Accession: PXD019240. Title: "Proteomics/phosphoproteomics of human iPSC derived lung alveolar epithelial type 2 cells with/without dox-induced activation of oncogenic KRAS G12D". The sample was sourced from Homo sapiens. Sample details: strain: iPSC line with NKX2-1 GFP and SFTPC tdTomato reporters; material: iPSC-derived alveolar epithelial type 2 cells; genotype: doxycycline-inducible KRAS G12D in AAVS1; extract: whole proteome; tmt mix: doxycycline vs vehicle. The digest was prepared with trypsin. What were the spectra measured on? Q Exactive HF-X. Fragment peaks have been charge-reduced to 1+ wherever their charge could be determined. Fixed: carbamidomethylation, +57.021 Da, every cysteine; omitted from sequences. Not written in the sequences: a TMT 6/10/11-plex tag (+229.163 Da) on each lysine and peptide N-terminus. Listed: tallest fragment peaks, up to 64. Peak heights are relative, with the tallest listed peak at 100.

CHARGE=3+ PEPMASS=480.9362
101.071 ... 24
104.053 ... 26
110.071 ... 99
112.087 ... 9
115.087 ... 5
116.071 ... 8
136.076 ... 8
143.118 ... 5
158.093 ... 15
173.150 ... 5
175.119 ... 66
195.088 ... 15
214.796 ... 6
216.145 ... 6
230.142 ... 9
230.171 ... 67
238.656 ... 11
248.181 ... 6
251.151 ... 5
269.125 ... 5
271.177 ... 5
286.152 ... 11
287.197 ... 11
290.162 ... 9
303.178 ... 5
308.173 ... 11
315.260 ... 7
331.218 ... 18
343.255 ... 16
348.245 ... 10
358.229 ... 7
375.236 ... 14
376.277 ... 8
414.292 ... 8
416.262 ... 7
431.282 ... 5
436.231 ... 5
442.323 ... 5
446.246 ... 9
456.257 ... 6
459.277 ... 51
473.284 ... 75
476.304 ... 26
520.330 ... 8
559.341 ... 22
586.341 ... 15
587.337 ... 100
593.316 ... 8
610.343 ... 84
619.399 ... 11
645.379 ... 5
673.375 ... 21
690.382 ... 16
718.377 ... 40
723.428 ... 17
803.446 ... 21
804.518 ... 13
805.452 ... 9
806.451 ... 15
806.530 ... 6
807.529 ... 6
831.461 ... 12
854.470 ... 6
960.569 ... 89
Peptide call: TQQMLHGLQR (prob. 99%)
Modifications: only the fixed ones
Mass error: -0.2 ppm
Share of listed intensity explained: 66%
Bonds covered: 9 of 9
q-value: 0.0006
Protein match: Double-strand-break repair protein rad21 homolog (RAD21, O60216)
Observed mass: 1439.787 Da
Ion assignments:
immonium Q	101.071
immonium M	104.053
immonium H	110.071
immonium R-NH3	112.087
y1-NH3	158.093
y1	175.119
int(HG)	195.088
whole tag	230.171
int(LH)	251.151
y2-NH3	286.152
y2	303.178
int(LHG)	308.173
b1	331.218
y3	416.262
a2	431.282
int(HGLQ)	436.231
y4-NH3	456.257
b2	459.277
y4	473.284
a3	559.341
b3	587.337
y5-NH3	593.316
y5	610.343
a4	690.382
b4	718.377
y6	723.428
b5	831.461
y7	854.470